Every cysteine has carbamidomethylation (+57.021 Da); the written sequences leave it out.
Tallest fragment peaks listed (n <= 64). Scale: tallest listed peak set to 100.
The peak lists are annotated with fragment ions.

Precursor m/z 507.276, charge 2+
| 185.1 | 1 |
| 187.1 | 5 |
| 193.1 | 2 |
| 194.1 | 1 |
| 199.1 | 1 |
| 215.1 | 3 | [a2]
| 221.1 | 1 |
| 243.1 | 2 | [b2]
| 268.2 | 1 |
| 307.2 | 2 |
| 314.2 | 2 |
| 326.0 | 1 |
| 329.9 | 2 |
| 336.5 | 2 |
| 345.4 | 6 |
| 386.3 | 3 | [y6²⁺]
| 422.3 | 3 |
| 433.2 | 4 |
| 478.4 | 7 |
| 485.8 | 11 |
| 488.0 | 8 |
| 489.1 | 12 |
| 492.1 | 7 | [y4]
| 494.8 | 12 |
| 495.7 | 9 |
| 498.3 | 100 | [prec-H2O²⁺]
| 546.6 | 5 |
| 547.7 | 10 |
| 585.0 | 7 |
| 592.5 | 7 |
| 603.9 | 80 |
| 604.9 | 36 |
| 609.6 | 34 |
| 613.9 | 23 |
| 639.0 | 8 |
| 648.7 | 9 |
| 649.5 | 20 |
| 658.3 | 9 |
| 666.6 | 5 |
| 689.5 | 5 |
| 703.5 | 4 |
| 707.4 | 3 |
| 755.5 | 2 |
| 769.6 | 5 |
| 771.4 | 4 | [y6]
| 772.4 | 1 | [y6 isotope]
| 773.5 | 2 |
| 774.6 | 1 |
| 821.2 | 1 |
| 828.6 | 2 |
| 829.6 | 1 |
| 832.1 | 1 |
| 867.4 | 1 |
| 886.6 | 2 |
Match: IEK[+4.0251]M[+15.9949]SHSR[+6.0201], 95%
Calculated mass: 1012.5369 Da | Explained intensity: 24% | Source protein: Protein IFIT1 homolog B (IFIT1B, Q5T764) | Protein positions: 408-415 | Protein's organism: Homo sapiens | Stretches of unproven order: I1-E2, K3-M4, S5-R8

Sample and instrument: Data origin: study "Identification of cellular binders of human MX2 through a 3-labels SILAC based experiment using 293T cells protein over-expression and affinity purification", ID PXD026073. Sample from Homo sapiens. Recorded for this sample: strain: 293T; material: cell lysate; extract: streptavidin affinity purification. Digestion enzyme: trypsin. Data acquired on LTQ Orbitrap Velos. Fragment masses are of low resolution, good to about 0.5 m/z.